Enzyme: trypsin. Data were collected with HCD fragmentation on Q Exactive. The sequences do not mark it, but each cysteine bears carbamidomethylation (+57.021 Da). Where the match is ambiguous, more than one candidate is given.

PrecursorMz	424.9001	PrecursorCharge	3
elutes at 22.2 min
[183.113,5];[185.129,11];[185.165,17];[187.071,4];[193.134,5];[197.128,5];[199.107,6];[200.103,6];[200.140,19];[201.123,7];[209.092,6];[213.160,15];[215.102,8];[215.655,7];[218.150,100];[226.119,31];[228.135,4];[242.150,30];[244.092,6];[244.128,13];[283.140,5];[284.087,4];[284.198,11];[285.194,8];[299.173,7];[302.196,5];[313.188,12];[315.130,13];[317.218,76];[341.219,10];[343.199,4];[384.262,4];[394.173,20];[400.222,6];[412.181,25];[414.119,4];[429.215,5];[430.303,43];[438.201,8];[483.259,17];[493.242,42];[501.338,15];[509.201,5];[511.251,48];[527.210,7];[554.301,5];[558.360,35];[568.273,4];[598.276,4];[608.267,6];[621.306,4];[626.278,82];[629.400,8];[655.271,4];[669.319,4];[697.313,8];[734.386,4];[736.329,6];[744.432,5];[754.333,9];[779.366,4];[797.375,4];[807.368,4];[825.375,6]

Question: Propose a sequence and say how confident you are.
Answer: EGDKVDAGAIVAK
Confidence in the match: 99%

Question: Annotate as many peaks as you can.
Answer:
m/z 185.13: internal-AI
m/z 185.17: internal-IV-CO
m/z 187.07: b2
m/z 200.10: internal-AGA
m/z 200.14: y2-H2O
m/z 201.12: y2-NH3
m/z 213.16: internal-IV
m/z 215.10: internal-VD
m/z 215.66: y4^2
m/z 218.15: y2
m/z 242.15: internal-GAI
m/z 244.09: internal-DAG
m/z 244.13: internal-DK
m/z 284.09: b3-H2O
m/z 284.20: internal-AIV
m/z 313.19: internal-AGAI
m/z 315.13: internal-DAGA
m/z 317.22: y3
m/z 341.22: internal-GAIV
m/z 343.20: internal-DKV
m/z 400.22: internal-GDKV
m/z 412.18: b4-H2O
m/z 430.30: y4
m/z 501.34: y5
m/z 511.25: b5-H2O
m/z 558.36: y6
m/z 626.28: b6-H2O
m/z 629.40: y7
m/z 697.31: b7-H2O
m/z 744.43: y8
m/z 754.33: b8-H2O
m/z 825.38: b9-H2O